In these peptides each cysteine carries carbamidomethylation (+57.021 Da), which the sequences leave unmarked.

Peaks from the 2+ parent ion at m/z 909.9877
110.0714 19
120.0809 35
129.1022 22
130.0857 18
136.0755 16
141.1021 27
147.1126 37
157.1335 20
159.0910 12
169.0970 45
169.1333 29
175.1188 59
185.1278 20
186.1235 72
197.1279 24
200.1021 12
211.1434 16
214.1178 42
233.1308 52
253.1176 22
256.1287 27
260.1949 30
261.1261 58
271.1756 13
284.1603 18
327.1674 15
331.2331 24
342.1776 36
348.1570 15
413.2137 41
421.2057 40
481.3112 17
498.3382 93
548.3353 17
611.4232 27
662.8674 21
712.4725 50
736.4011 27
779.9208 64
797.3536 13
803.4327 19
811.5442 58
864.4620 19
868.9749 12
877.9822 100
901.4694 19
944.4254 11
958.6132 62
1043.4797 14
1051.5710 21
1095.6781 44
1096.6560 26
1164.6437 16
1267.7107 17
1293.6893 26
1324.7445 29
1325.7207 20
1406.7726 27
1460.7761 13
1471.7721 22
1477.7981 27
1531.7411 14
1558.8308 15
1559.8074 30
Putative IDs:
  M(+15.99)LSFGGDHFVTLPLLR: near certain
Mods: oxidation on M1 | Molecular formula: C84H131N21O22S
Labelled peaks: 110.0714 immonium H; 120.0809 immonium F; 175.1188 y1; 197.1279 b2-CH4SO; 211.1434 internal LP; 233.1308 a2; 261.1261 b2; 271.1756 y2-NH3; 284.1603 b3-CH4SO; 348.1570 b3; 481.3112 y4-NH3; 498.3382 y4; 548.3353 y9^2; 611.4232 y5; 662.8674 y12^2; 712.4725 y6; 736.4011 y13^2; 779.9208 y14^2; 797.3536 b8-CH4SO; 811.5442 y7; 877.9822 precursor-CH4SO^2; 901.4694 precursor-NH3^2; 944.4254 b9-CH4SO; 958.6132 y8; 1095.6781 y9; 1267.7107 y11; 1324.7445 y12; 1531.7411 b14; 1558.8308 y14

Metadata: The peptides result from digestion with trypsin. Instrument used: Q Exactive. Fragmentation used: HCD.